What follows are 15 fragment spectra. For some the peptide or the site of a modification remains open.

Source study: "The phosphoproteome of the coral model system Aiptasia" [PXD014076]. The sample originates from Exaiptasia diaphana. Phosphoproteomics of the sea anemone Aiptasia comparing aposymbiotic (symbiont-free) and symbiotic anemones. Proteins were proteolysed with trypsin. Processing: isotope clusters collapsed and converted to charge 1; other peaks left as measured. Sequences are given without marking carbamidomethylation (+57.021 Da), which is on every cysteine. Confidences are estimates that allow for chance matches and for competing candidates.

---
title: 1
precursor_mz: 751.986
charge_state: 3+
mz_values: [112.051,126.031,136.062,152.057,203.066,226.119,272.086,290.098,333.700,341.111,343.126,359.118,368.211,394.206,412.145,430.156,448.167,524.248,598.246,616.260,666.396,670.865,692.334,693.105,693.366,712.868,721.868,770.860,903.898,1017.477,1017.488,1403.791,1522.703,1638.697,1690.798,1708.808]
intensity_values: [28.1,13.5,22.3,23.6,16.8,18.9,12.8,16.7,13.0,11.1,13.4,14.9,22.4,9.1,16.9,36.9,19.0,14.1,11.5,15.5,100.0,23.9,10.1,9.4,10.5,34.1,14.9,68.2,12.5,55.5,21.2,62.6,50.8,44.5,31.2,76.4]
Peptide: SDSSAPAPQTGS[+79.9663]APSS[+79.9663]PPPTVR
Match confidence: 0.65
Competing matches: SDSSAPAPQT[+79.9663]GSAPSS[+79.9663]PPPTVR 0.20
Too few site-determining ions to place the modification firmly.
Peak labels (best match): 203.066 b2, 226.119 internal PQ, 272.086 b3-H2O, 290.098 b3, 333.700 y6(2+), 359.118 b4-H2O, 368.211 y7-H3PO4(2+), 394.206 internal PAPQ, 430.156 b5-H2O, 448.167 b5, 598.246 b7-H2O, 616.260 b7, 666.396 y6, 770.860 y15-H3PO4(2+), 903.898 y17(2+), 1017.477 y9, 1638.697 y15, 1708.808 y17-H3PO4

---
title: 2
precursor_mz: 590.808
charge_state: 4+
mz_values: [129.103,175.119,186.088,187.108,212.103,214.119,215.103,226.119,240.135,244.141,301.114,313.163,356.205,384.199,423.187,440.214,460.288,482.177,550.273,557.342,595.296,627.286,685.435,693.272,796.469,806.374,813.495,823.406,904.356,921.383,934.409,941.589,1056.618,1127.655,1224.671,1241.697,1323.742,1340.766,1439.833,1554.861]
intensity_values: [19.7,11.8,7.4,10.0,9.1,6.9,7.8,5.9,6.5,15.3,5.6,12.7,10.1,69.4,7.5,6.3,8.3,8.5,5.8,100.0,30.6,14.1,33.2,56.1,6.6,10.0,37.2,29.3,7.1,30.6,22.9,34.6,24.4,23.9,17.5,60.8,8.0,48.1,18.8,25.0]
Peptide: RSS[+79.9663]APNLDVVNADKQKPALTR
Match confidence: 0.90
Competing matches: RS[+79.9663]SAPNLDVVNADKQKPALTR 0.10
Too few site-determining ions to place the modification firmly.
Calculated monoisotopic mass: 2359.2009 Da | Intensity explained: 88% | Bond coverage: 15 of 20 | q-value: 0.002 | Residues the ladder does not order: R1-S2, S3-A4, P5-N6, A18-T20
Peak labels (best match): 175.119 y1, 186.088 internal NA, 187.108 internal DV-CO, 212.103 internal PN, 214.119 internal VN, 215.103 internal DV, 244.141 b2, 301.114 internal NAD, 313.163 b3-H3PO4, 384.199 b4-H3PO4, 440.214 internal PNLD, 460.288 y4, 482.177 b4, 557.342 y5, 595.296 b6-H3PO4, 685.435 y6, 693.272 b6, 796.469 y7-NH3, 813.495 y7, 823.406 b8-H3PO4, 904.356 b8-NH3, 921.383 b8, 941.589 y8, 1056.618 y9, 1127.655 y10, 1224.671 y11-NH3, 1241.697 y11, 1323.742 y12-NH3, 1340.766 y12, 1439.833 y13, 1554.861 y14

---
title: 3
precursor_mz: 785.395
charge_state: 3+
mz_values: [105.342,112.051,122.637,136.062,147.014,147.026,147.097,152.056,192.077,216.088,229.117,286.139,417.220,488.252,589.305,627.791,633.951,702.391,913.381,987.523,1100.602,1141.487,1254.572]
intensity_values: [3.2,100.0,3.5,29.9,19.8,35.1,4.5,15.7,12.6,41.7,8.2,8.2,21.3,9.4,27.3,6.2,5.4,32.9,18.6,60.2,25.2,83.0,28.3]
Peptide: RTSTS[+79.9663]TAQIDIIGDLLTAGANR
Match confidence: 0.25
Competing matches: RTS[+79.9663]TSTAQIDIIGDLLTAGANR 0.25; RTSTST[+79.9663]AQIDIIGDLLTAGANR 0.15; RTST[+79.9663]STAQIDIIGDLLTAGANR 0.10
Too few site-determining ions to place the modification firmly.
Peak labels (best match): 229.117 internal ID, 286.139 internal IGD, 417.220 y4, 488.252 y5, 589.305 y6, 627.791 b11(2+), 702.391 y7, 913.381 b8, 987.523 y10, 1100.602 y11, 1141.487 b10, 1254.572 b11

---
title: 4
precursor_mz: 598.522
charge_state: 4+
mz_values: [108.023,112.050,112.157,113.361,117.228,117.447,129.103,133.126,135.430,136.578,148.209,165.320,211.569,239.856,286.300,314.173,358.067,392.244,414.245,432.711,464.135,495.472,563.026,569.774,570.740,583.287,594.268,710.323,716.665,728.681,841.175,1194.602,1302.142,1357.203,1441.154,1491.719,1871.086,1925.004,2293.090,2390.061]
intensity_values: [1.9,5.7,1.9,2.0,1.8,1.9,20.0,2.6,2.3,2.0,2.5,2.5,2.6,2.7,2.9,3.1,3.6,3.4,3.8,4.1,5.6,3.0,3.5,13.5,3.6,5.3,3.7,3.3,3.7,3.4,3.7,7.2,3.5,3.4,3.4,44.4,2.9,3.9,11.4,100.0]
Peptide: KTS[+79.9663]MDEKPAMEAKPDVTM[+15.9949]GTK
Match confidence: 0.35
Competing matches: KT[+79.9663]SMDEKPAMEAKPDVTM[+15.9949]GTK 0.20
Too few site-determining ions to place the modification firmly.
Peak labels (best match): 129.103 y1-H2O, 432.711 y8(2+), 594.268 p-NH3(4+), 1491.719 y14

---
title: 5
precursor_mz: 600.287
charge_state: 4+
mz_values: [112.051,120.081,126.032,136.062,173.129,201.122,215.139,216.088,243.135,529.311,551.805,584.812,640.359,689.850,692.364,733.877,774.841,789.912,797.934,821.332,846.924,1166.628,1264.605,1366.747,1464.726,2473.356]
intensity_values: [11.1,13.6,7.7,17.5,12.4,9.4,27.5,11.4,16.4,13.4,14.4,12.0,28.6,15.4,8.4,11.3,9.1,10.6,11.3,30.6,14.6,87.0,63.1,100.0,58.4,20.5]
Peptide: LEGGSDFDLSILDRSPS[+79.9663]PERK
Match confidence: 0.45
Competing matches: LEGGSDFDLSILDRS[+79.9663]PSPERK 0.40
Too few site-determining ions to place the modification firmly.
Peak labels (best match): 120.081 immonium F, 173.129 internal LS-CO, 201.122 internal LS, 215.139 a2, 243.135 b2, 529.311 y4, 640.359 y11-H3PO4(2+), 797.934 y14-H3PO4(2+), 821.332 b8, 846.924 y14(2+), 1166.628 y10-H3PO4, 1264.605 y10, 1366.747 y12-H3PO4, 1464.726 y12

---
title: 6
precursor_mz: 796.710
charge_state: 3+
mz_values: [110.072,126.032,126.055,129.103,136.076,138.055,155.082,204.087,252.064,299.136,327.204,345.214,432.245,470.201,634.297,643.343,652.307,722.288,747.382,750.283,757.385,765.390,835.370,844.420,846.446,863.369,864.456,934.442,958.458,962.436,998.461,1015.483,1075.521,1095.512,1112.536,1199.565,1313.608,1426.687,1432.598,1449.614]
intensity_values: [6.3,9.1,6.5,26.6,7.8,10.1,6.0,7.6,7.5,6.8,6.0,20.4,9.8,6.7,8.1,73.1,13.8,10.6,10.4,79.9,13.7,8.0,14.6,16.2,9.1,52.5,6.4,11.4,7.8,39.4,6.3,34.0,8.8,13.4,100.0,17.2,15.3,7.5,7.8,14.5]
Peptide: KTSS[+79.9663]EHIVLNSPGNSNPNSPTK
Match confidence: 0.35
Competing matches: KTS[+79.9663]SEHIVLNSPGNSNPNSPTK 0.30; KT[+79.9663]SSEHIVLNSPGNSNPNSPTK 0.30
Too few site-determining ions to place the modification firmly.
Peak labels (best match): 110.072 immonium H, 129.103 y1-H2O, 155.082 internal PG, 299.136 internal NSP, 327.204 y3-H2O, 345.214 y3, 432.245 y4, 470.201 internal PGNSN, 643.343 y6, 652.307 b6-H3PO4, 722.288 a6, 750.283 b6, 757.385 y7, 765.390 b7-H3PO4, 835.370 a7, 844.420 y8, 863.369 b7, 864.456 b8-H3PO4, 934.442 a8, 958.458 y9, 962.436 b8, 998.461 y10-NH3, 1015.483 y10, 1075.521 b9, 1095.512 y11-NH3, 1112.536 y11, 1199.565 y12, 1313.608 y13, 1426.687 y14

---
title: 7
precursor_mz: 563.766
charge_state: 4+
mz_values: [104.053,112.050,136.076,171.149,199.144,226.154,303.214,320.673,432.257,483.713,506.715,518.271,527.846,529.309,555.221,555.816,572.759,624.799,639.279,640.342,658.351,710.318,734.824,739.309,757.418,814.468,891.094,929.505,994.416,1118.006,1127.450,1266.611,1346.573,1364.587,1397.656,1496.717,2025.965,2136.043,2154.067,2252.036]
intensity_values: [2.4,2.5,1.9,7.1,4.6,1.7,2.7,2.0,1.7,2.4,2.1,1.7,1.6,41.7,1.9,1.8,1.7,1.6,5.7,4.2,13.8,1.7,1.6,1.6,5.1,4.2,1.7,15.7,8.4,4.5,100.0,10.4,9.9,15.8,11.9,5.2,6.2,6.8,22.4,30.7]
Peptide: KPSRYVS[+79.9663]YTDSMVEPEKR
Match confidence: 0.45
Competing matches: KPS[+79.9663]RYVSYTDSMVEPEKR 0.25; KPSRYVSYT[+79.9663]DSMVEPEKR 0.25
Too few site-determining ions to place the modification firmly.
Peak labels (best match): 104.053 immonium M, 136.076 immonium Y, 226.154 b2, 303.214 y2, 320.673 y5-H2O(2+), 432.257 y3, 529.309 y4, 572.759 b9-H2O(2+), 639.279 b10(2+), 640.342 y5-H2O, 658.351 y5, 739.309 b12-H2O(2+), 757.418 y6, 1266.611 b11-H3PO4, 1346.573 b11-H2O, 1364.587 b11, 1397.656 b12-H3PO4, 1496.717 b13-H3PO4, 2025.965 y17-H3PO4, 2252.036 p

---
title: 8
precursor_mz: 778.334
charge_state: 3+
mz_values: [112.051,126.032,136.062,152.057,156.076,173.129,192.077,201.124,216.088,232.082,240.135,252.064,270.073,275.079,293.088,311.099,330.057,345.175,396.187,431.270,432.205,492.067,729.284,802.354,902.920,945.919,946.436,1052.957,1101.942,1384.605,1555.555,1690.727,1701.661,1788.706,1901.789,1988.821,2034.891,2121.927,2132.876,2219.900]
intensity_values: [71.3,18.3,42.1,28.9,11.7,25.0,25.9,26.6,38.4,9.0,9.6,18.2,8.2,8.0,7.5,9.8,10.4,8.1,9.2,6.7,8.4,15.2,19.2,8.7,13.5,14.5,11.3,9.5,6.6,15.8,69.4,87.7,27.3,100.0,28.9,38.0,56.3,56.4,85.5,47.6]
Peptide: LSGSSLSSDDNLS[+79.9663]QNSDDKQR
Match confidence: 0.45
Competing matches: LSGSSLSSDDNLSQNS[+79.9663]DDKQR 0.40
Too few site-determining ions to place the modification firmly.
Peak labels (best match): 173.129 a2, 201.124 b2, 240.135 b3-H2O, 345.175 b4, 431.270 y3, 432.205 b5, 802.354 y14-H3PO4(2+), 945.919 y17-H3PO4(2+), 1101.942 y20-NH3(2+), 1384.605 y11, 1690.727 y15-H3PO4, 1701.661 y14, 1788.706 y15, 1901.789 y16, 1988.821 y17, 2034.891 y19-H3PO4, 2121.927 y20-H3PO4, 2132.876 y19, 2219.900 y20

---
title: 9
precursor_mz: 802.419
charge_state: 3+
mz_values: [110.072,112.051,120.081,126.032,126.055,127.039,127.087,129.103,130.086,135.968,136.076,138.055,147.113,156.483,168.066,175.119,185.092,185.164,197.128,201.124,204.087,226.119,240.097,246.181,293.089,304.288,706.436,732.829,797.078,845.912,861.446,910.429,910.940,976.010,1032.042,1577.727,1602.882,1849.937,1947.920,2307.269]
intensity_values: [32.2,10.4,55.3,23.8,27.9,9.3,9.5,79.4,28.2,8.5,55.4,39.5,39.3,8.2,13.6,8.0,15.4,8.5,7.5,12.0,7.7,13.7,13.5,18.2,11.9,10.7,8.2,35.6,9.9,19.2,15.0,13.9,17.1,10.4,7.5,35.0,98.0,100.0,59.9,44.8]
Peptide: VRSESGRPLS[+79.9663]DAEILEQVIVK
Match confidence: 0.40
Competing matches: VRSES[+79.9663]GRPLSDAEILEQVIVK 0.25; VRS[+79.9663]ESGRPLSDAEILEQVIVK 0.25
Too few site-determining ions to place the modification firmly.
Peak labels (best match): 120.081 b2-NH3(2+), 129.103 y1-H2O, 130.086 y1-NH3, 147.113 y1, 246.181 y2, 732.829 b13(2+), 845.912 b15(2+), 861.446 b16-H3PO4(2+), 910.429 b16(2+), 1577.727 b14, 1849.937 b17-H3PO4, 1947.920 b17

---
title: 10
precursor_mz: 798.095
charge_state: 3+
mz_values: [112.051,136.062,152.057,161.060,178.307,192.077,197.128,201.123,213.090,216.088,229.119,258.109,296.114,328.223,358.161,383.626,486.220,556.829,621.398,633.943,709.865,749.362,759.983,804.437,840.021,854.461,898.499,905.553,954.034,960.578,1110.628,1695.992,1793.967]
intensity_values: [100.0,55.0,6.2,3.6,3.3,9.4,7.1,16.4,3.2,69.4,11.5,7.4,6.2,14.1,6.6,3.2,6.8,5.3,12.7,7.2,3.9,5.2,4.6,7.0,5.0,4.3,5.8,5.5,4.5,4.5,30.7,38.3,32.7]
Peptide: DLEQISVNRPPS[+79.9663]GGKLPPVPVI
Match confidence: 0.85
Competing matches: DLEQIS[+79.9663]VNRPPSGGKLPPVPVI 0.05
Too few site-determining ions to place the modification firmly.
Calculated monoisotopic mass: 2391.2563 Da | Intensity explained: 30% | Bond coverage: 7 of 21 | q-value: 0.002 | Residues the ladder does not order: D1-L2, S6-V7, N8-L16, P17-V19, P20-I22
Peak labels (best match): 201.123 a2, 229.119 b2, 328.223 y3, 358.161 b3, 486.220 b4, 621.398 y6, 804.437 y15(2+), 954.034 y18(2+), 1695.992 y17-H3PO4, 1793.967 y17

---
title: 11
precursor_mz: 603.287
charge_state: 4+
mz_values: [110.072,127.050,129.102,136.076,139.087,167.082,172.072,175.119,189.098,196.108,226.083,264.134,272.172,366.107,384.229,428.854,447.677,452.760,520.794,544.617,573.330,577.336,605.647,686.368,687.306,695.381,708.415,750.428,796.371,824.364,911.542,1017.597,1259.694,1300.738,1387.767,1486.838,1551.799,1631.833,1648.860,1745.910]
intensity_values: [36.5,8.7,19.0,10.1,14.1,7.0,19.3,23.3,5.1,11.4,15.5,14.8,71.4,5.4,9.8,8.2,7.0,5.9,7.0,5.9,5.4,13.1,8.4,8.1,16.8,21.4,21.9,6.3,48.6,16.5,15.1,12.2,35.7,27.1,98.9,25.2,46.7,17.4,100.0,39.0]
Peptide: GNQPTS[+79.9663]PPYENQLHPLREPR
Match confidence: 0.90
Competing matches: GNQPT[+79.9663]SPPYENQLHPLREPR 0.05
Too few site-determining ions to place the modification firmly.
Calculated monoisotopic mass: 2409.1227 Da | Intensity explained: 50% | Bond coverage: 11 of 19 | Residues the ladder does not order: G1-N2, Q3-S6, Y9-E10, P15-E18
Peak labels (best match): 110.072 immonium H, 136.076 immonium Y, 172.072 b2, 175.119 y1, 272.172 y2, 366.107 internal PTS[+79.9663], 384.229 y6(2+), 452.760 y7(2+), 573.330 y9(2+), 750.428 y6-NH3, 1017.597 y8, 1259.694 y10, 1551.799 y12, 1631.833 y13-NH3, 1648.860 y13, 1745.910 y14

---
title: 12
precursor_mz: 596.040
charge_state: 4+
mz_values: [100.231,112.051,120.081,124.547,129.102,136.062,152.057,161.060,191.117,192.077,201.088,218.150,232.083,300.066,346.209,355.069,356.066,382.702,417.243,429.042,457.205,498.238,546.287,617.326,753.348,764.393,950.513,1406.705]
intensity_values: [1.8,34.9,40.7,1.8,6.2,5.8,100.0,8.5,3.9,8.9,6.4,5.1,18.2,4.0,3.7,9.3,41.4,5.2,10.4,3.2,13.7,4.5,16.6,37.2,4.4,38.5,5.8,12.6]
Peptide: SDKGS[+79.9663]PPIADKDAAALFAEAQAK
Match confidence: 0.75
Competing matches: S[+79.9663]DKGSPPIADKDAAALFAEAQAK 0.15
Too few site-determining ions to place the modification firmly.
Peak labels (best match): 120.081 immonium F, 129.102 y1-H2O, 201.088 internal AE, 218.150 y2, 346.209 y3, 382.702 y7(2+), 417.243 y4, 457.205 b5-H3PO4, 546.287 y5, 617.326 y6, 764.393 y7, 1406.705 b15-H3PO4

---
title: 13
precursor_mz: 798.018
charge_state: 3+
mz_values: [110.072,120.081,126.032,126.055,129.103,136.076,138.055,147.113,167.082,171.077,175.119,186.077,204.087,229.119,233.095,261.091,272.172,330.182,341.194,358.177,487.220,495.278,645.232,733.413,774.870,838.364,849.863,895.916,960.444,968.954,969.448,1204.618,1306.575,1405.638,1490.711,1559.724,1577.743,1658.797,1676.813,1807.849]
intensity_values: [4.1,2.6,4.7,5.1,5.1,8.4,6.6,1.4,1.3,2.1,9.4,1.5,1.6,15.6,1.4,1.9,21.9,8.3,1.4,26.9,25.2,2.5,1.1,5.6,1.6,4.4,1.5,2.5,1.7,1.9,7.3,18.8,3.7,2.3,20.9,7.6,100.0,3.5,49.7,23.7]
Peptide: [-17.0265]-QFVEMVSGNDSEVRPSAHS[+79.9663]PR
Match confidence: 0.85
Calculated monoisotopic mass: 2391.0315 Da | Intensity explained: 83% | Bond coverage: 5 of 20 | Residues the ladder does not order: Q1-V3, M5-V6, S7-S19
Peak labels: 110.072 immonium H, 120.081 immonium F, 175.119 y1, 229.119 internal VE, 233.095 internal EM-CO, 261.091 internal EM, 272.172 y2, 330.182 a3, 341.194 y3-H3PO4, 358.177 b3, 487.220 b4, 838.364 y15(2+), 968.954 y18-H3PO4(2+), 969.448 y8-H2O, 1204.618 y11-H3PO4, 1490.711 y14-H3PO4, 1577.743 y15-H3PO4, 1676.813 y16-H3PO4, 1807.849 y17-H3PO4

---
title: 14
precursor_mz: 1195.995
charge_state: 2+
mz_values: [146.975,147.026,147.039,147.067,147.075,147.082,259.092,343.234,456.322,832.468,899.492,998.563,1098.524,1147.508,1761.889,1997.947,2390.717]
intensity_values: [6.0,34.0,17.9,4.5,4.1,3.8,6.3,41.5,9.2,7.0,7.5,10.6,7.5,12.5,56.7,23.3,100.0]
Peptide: AGS[+79.9663]PS[+79.9663]GSMTGDEGVVDVNDIPVK
Match confidence: 0.25
Competing matches: AGS[+79.9663]PSGS[+79.9663]MTGDEGVVDVNDIPVK 0.20; AGS[+79.9663]PSGSMT[+79.9663]GDEGVVDVNDIPVK 0.15
Too few site-determining ions to place the modification firmly.
Peak labels (best match): 343.234 y3, 456.322 y4, 899.492 y8, 998.563 y9, 1997.947 y20-H3PO4

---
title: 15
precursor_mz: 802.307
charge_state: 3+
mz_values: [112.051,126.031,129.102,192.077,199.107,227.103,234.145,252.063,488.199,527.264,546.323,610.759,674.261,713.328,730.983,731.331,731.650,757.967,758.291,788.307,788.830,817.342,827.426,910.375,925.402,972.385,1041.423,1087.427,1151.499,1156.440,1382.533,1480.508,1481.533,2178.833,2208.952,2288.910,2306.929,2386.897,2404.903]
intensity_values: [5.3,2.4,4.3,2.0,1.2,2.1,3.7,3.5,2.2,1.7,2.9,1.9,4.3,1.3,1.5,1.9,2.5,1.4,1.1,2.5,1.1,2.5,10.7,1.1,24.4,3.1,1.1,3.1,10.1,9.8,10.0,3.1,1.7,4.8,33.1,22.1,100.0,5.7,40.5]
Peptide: KDEDGEGGPSDS[+79.9663]PEPDS[+79.9663]PSKSK
Match confidence: 0.98
Calculated monoisotopic mass: 2403.8993 Da | Intensity explained: 45% | Bond coverage: 10 of 21 | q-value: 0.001 | Residues the ladder does not order: K1-D4, G5-E6, P9-S10, P13-E14, P15-D16, P18-K20, S21-K22
Peak labels: 129.102 y1-H2O, 227.103 b2-NH3, 234.145 y2, 488.199 b4, 527.264 y10-H3PO4(2+), 546.323 y5, 610.759 y11-H3PO4(2+), 674.261 b6, 713.328 y6, 788.307 b8, 788.830 y15-H3PO4(2+), 817.342 y16-H3PO4(2+), 827.426 y8-H3PO4, 910.375 y18-H3PO4(2+), 925.402 y8, 972.385 b10, 1087.427 b11, 1151.499 y10, 1156.440 b12-H3PO4, 1382.533 b14-H3PO4, 1480.508 b14, 2178.833 y21-H3PO4, 2404.903 p